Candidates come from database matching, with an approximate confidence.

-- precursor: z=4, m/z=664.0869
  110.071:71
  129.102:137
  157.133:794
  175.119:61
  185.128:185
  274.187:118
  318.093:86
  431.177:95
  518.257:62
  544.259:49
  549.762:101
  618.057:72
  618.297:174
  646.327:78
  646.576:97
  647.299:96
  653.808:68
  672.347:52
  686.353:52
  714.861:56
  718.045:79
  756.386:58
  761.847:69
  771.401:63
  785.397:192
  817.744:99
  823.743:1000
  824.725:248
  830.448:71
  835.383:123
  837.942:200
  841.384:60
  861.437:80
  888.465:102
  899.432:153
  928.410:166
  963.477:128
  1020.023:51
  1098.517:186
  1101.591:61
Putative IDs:
  AIDSDLLKKFSEAHGISGHEDEVR | firm, 99%
Chemical formula: C114H181N33O40
Species: Akkermansia muciniphila
Residues whose order the peaks leave open: S11-E12, G15-I16, G18-H19, D21-E22
Fragment ions:
  110.071:71 = imm H
  129.102:137 = unknown
  157.133:794 = a2
  175.119:61 = y1
  185.128:185 = b2
  274.187:118 = y2
  318.093:86 = int DSD
  431.177:95 = int IDSD
  518.257:62 = y4
  544.259:49 = unknown
  549.762:101 = y10^2
  618.057:72 = y22^4
  618.297:174 = y11^2
  646.327:78 = y23^4
  646.576:97 = y23^4 iso1
  647.299:96 = y5
  653.808:68 = y12^2
  672.347:52 = unknown
  686.353:52 = unknown
  714.861:56 = unknown
  718.045:79 = y19^3
  756.386:58 = y20^3
  761.847:69 = y14^2
  771.401:63 = unknown
  785.397:192 = y21^3
  817.744:99 = unknown
  823.743:1000 = y22^3
  824.725:248 = unknown
  830.448:71 = unknown
  835.383:123 = y15^2
  837.942:200 = unknown
  841.384:60 = y7
  861.437:80 = y23^3
  888.465:102 = unknown
  899.432:153 = y16^2
  928.410:166 = y8
  963.477:128 = y17^2
  1020.023:51 = y18^2
  1098.517:186 = y10
  1101.591:61 = unknown

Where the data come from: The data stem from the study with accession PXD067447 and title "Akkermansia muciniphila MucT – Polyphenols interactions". Sampled organism(s): Akkermansia muciniphila ATCC BAA-835. The sample: strain: MucT (ATCC BAA-835); material: cells; medium: basal medium; treatment: vehicle control; time: 12 h. Proteolysis was carried out with trypsin. MS instrument: Orbitrap Exploris 480 | fragmentation: HCD.